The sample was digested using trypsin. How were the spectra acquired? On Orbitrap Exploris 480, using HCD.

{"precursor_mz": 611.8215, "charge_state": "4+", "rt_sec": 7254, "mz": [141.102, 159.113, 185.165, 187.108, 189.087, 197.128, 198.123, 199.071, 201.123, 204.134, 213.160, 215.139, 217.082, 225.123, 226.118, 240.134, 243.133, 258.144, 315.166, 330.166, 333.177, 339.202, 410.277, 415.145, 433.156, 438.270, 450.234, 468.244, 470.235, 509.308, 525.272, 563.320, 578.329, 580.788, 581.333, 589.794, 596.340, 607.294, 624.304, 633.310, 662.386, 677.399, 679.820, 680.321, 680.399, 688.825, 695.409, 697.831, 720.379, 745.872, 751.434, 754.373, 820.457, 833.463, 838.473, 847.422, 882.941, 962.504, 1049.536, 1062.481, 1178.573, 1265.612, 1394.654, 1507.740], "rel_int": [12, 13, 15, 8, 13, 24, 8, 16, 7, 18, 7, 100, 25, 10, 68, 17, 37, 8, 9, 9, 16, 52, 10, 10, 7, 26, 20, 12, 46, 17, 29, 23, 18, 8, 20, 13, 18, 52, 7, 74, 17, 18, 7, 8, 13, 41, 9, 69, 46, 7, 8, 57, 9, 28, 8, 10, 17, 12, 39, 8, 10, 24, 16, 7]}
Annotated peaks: 204.134 y1, 333.177 y2, 470.235 y3, 607.294 y4, 720.379 y5, 833.463 y6, 962.504 y7, 1049.536 y8, 525.272 y8++, 1178.573 y9, 589.794 y9++, 1265.612 y10, 633.310 y10++, 1394.654 y11, 697.831 y11++, 1507.740 y12, 754.373 y12++, 847.422 y14++, 882.941 y15++, 243.133 b2, 468.244 b4, 581.333 b5, 680.399 b6, 751.434 b7, 838.473 b8, 187.108 y1-NH3, 315.166 y2-H2O, 580.788 y9-H2O++, 624.304 y10-H2O++, 688.825 y11-H2O++, 225.123 b2-H2O, 450.234 b4-H2O, 563.320 b5-H2O, 662.386 b6-H2O, 820.457 b8-H2O, 215.139 a2, 185.165 internal-LV-CO, 189.087 internal-ES-CO, 198.123 internal-PQ-CO, 199.071 internal-ES-H2O, 213.160 internal-LV, 217.082 internal-ES, 226.118 internal-PQ, 240.134 internal-VAS-H2O, 258.144 internal-VAS, 330.166 internal-IES, 339.202 internal-LPQ, 433.156 internal-ESES, 438.270 internal-PQLV, 509.308 internal-PQLVA, 596.340 internal-PQLVAS
Rank 1: ELPQLVASVIESESEILHHEK[Carbamidomethyl]
Conf.: 75%
Measured neutral mass: 2443.257 Da